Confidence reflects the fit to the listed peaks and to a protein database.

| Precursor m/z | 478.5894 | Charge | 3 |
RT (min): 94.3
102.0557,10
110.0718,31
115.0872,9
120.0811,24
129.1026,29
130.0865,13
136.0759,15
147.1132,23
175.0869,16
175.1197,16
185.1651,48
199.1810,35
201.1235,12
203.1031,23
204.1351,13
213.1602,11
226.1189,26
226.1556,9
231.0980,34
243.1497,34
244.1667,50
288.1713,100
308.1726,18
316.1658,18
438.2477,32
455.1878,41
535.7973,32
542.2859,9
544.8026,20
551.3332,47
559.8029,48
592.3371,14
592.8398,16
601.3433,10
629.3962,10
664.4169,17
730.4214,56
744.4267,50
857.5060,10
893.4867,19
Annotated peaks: 110.0718 [imm(H)], 129.1026 [y1-H2O], 130.0865 [y1-NH3], 147.1132 [y1], 175.0869 [a1], 226.1556 [y2-H2O], 244.1667 [y2], 288.1713 [a2], 308.1726 [int LGH], 316.1658 [b2], 438.2477 [y4], 455.1878 [int PQND], 551.3332 [y5], 559.8029 [y10++], 664.4169 [y6], 893.4867 [y8]
Peptide matches: {"W(ox)LPQNDLLGHPK": 0.35, "W(ox)IPQNDLLGHPK": 0.35, "none of these": 0.30}

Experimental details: The sample comes from Mus musculus. Sample details: material: primary hepatocytes; genotype: liver-specific Cluh knockout. The digesting enzyme was trypsin. Fragment spectra were generated by HCD and measured on Q Exactive.